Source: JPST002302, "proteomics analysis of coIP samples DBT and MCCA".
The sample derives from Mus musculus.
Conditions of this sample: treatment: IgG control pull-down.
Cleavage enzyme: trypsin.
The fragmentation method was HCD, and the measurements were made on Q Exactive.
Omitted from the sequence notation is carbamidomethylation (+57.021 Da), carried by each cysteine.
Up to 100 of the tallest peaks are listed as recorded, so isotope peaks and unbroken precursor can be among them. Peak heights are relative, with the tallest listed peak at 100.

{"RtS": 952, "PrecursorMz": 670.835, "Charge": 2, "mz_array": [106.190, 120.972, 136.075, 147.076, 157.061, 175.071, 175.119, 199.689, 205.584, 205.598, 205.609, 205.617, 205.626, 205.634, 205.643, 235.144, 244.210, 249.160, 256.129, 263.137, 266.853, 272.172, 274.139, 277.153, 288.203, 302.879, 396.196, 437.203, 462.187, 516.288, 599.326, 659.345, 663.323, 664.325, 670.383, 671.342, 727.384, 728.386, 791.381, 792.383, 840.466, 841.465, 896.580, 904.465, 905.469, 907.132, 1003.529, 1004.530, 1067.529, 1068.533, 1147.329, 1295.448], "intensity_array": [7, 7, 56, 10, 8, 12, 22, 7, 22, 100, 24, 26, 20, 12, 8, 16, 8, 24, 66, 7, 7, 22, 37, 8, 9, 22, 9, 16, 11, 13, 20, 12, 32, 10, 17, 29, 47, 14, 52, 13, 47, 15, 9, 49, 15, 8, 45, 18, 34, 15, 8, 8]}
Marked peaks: 175.12 y_1 +R; 288.20 y_2 +L; 516.29 y_4 +NN; 663.32 y_5 +M(ox); 791.38 y_6 +Q; 396.20 y_6(2+); 904.47 y_7 +L; 1067.53 y_8 +Y; 175.07 b_2 +SS; 274.14 b_3 +V; 437.20 b_4 +Y; 599.33 y_5-64; 727.38 y_6-64; 840.47 y_7-64; 1003.53 y_8-64; 157.06 b_2-18; 256.13 b_3-18; 147.08 a_2; 235.14 VY-28 internal; 249.16 YL-28 internal; 263.14 VY internal; 277.15 YL internal; 136.08 imm Y; 664.33 y_5 13C; 728.39 y_6-64 13C; 792.38 y_6 13C; 841.47 y_7-64 13C; 905.47 y_7 13C; 1004.53 y_8-64 13C; 1068.53 y_8 13C
Rank 1: SSVYLQM(ox)NNLR
Reliability: 99%
Molecular formula: C56H93N17O19S | Monoisotopic mass: 1339.6554 Da | Intensity explained: 65% | Backbone bonds with an ion: 8 of 10 | Observed mass: 1339.655 Da | Order not fixed by the main ion series: none